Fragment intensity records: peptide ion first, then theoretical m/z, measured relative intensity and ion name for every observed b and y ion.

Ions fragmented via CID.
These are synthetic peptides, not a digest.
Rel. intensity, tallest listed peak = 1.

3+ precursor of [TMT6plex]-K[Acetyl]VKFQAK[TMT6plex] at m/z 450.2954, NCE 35
moz 188.642 | rel 0.020 | id y1^2
moz 200.642 | rel 0.020 | id b1^2
moz 288.189 | rel 0.040 | id y3^2
moz 314.223 | rel 0.930 | id b3^2
moz 361.724 | rel 0.160 | id y4^2
moz 376.276 | rel 1.000 | id y1
moz 387.757 | rel 0.440 | id b4^2
moz 400.276 | rel 0.040 | id b1
moz 425.771 | rel 0.050 | id y5^2
moz 447.313 | rel 0.010 | id y2
moz 475.305 | rel 0.030 | id y6^2
moz 487.305 | rel 0.280 | id b6^2
moz 499.344 | rel 0.020 | id b2
moz 575.371 | rel 0.530 | id y3
moz 627.439 | rel 0.310 | id b3
moz 722.440 | rel 0.200 | id y4
moz 774.508 | rel 0.060 | id b4

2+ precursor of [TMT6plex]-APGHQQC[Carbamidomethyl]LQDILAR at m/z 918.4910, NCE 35
moz 301.207 | rel 0.130 | id b1
moz 359.240 | rel 0.040 | id y3
moz 455.282 | rel 0.060 | id b3
moz 472.324 | rel 0.400 | id y4
moz 561.290 | rel 0.050 | id b8^2
moz 587.351 | rel 0.060 | id y5
moz 592.340 | rel 0.080 | id b4
moz 622.824 | rel 0.020 | id y10^2
moz 682.833 | rel 0.260 | id b10^2
moz 691.354 | rel 0.320 | id y11^2
moz 715.410 | rel 0.090 | id y6
moz 719.865 | rel 0.090 | id y12^2
moz 720.399 | rel 0.100 | id b5
moz 739.375 | rel 0.090 | id b11^2
moz 768.391 | rel 1.000 | id y13^2
moz 795.917 | rel 0.060 | id b12^2
moz 828.494 | rel 0.080 | id y7
moz 831.435 | rel 0.100 | id b13^2
moz 848.458 | rel 0.080 | id b6
moz 988.524 | rel 0.090 | id y8
moz 1008.488 | rel 0.040 | id b7
moz 1116.583 | rel 0.160 | id y9
moz 1121.572 | rel 0.050 | id b8
moz 1244.642 | rel 0.150 | id y10
moz 1249.631 | rel 0.050 | id b9
moz 1364.658 | rel 0.290 | id b10
moz 1381.700 | rel 0.050 | id y11
moz 1438.722 | rel 0.030 | id y12
moz 1477.742 | rel 0.030 | id b11
moz 1535.775 | rel 0.500 | id y13
moz 1590.826 | rel 0.030 | id b12
moz 1661.863 | rel 0.040 | id b13

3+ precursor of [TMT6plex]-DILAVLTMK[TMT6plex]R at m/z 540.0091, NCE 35
moz 175.119 | rel 0.150 | id y1
moz 332.212 | rel 0.050 | id y3^2
moz 345.197 | rel 0.240 | id b1
moz 382.736 | rel 0.060 | id y4^2
moz 439.278 | rel 0.120 | id y5^2
moz 458.281 | rel 0.170 | id b2
moz 488.812 | rel 0.150 | id y6^2
moz 524.331 | rel 0.190 | id y7^2
moz 532.377 | rel 0.030 | id y2
moz 571.365 | rel 0.180 | id b3
moz 580.873 | rel 0.190 | id y8^2
moz 637.415 | rel 0.650 | id y9^2
moz 642.402 | rel 0.640 | id b4
moz 663.417 | rel 0.050 | id y3
moz 722.454 | rel 1.000 | id b9^2
moz 741.471 | rel 0.620 | id b5
moz 764.465 | rel 0.120 | id y4
moz 854.555 | rel 0.110 | id b6
moz 877.549 | rel 0.090 | id y5
moz 955.603 | rel 0.030 | id b7
moz 976.617 | rel 0.040 | id y6
moz 1047.655 | rel 0.040 | id y7
moz 1086.643 | rel 0.010 | id b8

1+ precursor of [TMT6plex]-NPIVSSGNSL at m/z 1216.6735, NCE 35
moz 344.213 | rel 0.090 | id b1
moz 441.266 | rel 0.140 | id b2
moz 554.350 | rel 0.560 | id b3
moz 564.262 | rel 0.050 | id y6
moz 653.418 | rel 1.000 | id b4
moz 663.331 | rel 0.030 | id y7
moz 740.450 | rel 0.430 | id b5
moz 776.415 | rel 0.010 | id y8
moz 827.482 | rel 0.210 | id b6
moz 873.468 | rel 0.400 | id y9
moz 884.504 | rel 0.190 | id b7
moz 998.547 | rel 0.500 | id b8
moz 1085.579 | rel 0.570 | id b9

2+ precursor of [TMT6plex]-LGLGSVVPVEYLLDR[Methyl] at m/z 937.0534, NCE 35
moz 343.254 | rel 0.140 | id b1
moz 400.276 | rel 0.180 | id b2
moz 417.246 | rel 0.010 | id y3
moz 461.256 | rel 0.010 | id y7^2
moz 513.360 | rel 0.220 | id b3
moz 530.330 | rel 0.020 | id y4
moz 570.381 | rel 0.160 | id b4
moz 657.413 | rel 0.320 | id b5
moz 693.393 | rel 0.230 | id y5
moz 737.419 | rel 0.010 | id y13^2
moz 756.482 | rel 0.540 | id b6
moz 765.930 | rel 0.010 | id y14^2
moz 822.436 | rel 0.060 | id y6
moz 855.550 | rel 1.000 | id b7
moz 921.504 | rel 0.050 | id y7
moz 1018.557 | rel 0.700 | id y8
moz 1051.671 | rel 0.080 | id b9
moz 1117.625 | rel 0.430 | id y9
moz 1180.714 | rel 0.210 | id b10
moz 1216.694 | rel 0.130 | id y10
moz 1303.726 | rel 0.150 | id y11
moz 1343.777 | rel 0.090 | id b11
moz 1360.747 | rel 0.330 | id y12
moz 1456.861 | rel 0.050 | id b12
moz 1473.831 | rel 0.060 | id y13
moz 1530.853 | rel 0.230 | id y14
moz 1569.945 | rel 0.030 | id b13
moz 1684.972 | rel 0.270 | id b14

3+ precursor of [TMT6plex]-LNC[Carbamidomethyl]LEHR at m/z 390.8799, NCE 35
moz 156.593 | rel 0.130 | id y2^2
moz 175.119 | rel 0.310 | id y1
moz 221.114 | rel 0.040 | id y3^2
moz 277.656 | rel 0.080 | id y4^2
moz 312.178 | rel 0.520 | id y2
moz 343.254 | rel 0.220 | id b1
moz 357.671 | rel 0.150 | id y5^2
moz 414.693 | rel 0.030 | id y6^2
moz 441.220 | rel 1.000 | id y3
moz 457.297 | rel 0.250 | id b2
moz 498.760 | rel 0.490 | id b6^2
moz 554.305 | rel 0.210 | id y4
moz 617.328 | rel 0.540 | id b3
moz 714.335 | rel 0.010 | id y5
moz 730.412 | rel 0.060 | id b4
moz 859.455 | rel 0.070 | id b5

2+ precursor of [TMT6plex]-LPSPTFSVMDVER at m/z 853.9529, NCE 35
moz 343.254 | rel 0.390 | id b1
moz 403.230 | rel 0.180 | id y3
moz 440.307 | rel 0.020 | id b2
moz 518.257 | rel 0.030 | id y4
moz 527.339 | rel 0.140 | id b3
moz 590.787 | rel 0.070 | id y10^2
moz 624.392 | rel 0.030 | id b4
moz 649.297 | rel 0.050 | id y5
moz 682.829 | rel 0.210 | id y12^2
moz 725.440 | rel 0.030 | id b5
moz 748.366 | rel 0.030 | id y6
moz 835.398 | rel 0.140 | id y7
moz 872.508 | rel 0.020 | id b6
moz 959.540 | rel 0.040 | id b7
moz 982.466 | rel 0.100 | id y8
moz 1058.608 | rel 0.040 | id b8
moz 1083.514 | rel 0.060 | id y9
moz 1180.567 | rel 0.340 | id y10
moz 1189.649 | rel 0.030 | id b9
moz 1267.599 | rel 0.030 | id y11
moz 1304.676 | rel 0.180 | id b10
moz 1364.651 | rel 1.000 | id y12
moz 1403.744 | rel 0.030 | id b11
moz 1532.787 | rel 0.090 | id b12